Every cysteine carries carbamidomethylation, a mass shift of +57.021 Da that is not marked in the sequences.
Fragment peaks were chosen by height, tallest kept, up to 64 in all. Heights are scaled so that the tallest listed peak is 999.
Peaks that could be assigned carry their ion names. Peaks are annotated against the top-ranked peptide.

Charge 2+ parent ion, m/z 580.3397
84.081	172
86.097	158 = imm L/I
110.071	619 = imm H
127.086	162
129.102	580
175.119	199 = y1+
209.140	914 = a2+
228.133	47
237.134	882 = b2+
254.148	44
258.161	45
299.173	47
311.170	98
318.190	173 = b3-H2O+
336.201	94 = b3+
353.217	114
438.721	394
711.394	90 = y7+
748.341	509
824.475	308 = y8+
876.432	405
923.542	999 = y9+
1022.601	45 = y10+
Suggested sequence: HVVLALGHSAR
ID confidence: high
Matched intensity: 63% | Bonds covered: 5 of 10 | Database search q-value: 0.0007 | Protein: FAD-dependent protein C-terminal domain-containing protein (PP_1134, Q88NS1) | Organism: Pseudomonas putida | Neutral mass: 1158.665 Da | Residues whose order the peaks leave open: A5-A10

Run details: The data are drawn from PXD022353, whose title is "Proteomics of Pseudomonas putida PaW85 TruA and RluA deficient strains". Organism of origin: Pseudomonas putida KT2440. Conditions of this sample: strain: PaW85 (KT2440 isogenic); material: whole cells; genotype: truA deletion; medium: M9 glucose + casamino acids; time: mid-log phase. The enzyme used for digestion was trypsin. The mass spectrometer used for acquisition was LTQ Orbitrap XL.